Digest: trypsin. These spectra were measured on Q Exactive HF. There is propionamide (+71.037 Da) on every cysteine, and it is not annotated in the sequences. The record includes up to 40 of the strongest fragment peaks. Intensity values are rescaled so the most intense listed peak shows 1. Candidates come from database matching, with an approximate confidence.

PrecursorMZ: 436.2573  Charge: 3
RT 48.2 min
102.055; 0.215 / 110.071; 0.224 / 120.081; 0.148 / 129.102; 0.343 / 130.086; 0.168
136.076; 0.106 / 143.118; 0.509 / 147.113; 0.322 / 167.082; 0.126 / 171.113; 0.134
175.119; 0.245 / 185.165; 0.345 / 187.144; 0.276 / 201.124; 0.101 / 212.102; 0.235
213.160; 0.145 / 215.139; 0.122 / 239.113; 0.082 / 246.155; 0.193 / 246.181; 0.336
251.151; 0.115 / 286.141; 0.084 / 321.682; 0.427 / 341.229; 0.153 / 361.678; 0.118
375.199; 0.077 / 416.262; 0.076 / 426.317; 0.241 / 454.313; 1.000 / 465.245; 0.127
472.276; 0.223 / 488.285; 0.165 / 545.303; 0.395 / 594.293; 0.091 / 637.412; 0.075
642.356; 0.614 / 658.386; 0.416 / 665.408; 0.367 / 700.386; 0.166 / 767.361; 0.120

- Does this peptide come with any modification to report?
  No modification to report.

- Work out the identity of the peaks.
  175.119: y1 +R | 246.155: y2 +A | 375.199: y3 +E | 488.285: y4 +L | 545.303: y5 +G | 642.356: y6 +P | 321.682: y6^2+ | 341.229: b3 +RLA | 454.313: b4 +L | 665.408: b6 +PN | 426.317: a4 | 637.412: a6 | 102.055: immonium E

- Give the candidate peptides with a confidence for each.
  RLALPNPGLEAR (prob. 99%)

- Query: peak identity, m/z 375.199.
  Peak m/z 375.199 -> y3: the last 3 residues (EAR), charge 1+.

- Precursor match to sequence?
  The calculated m/z is 436.2578, so the error is -1.3 ppm.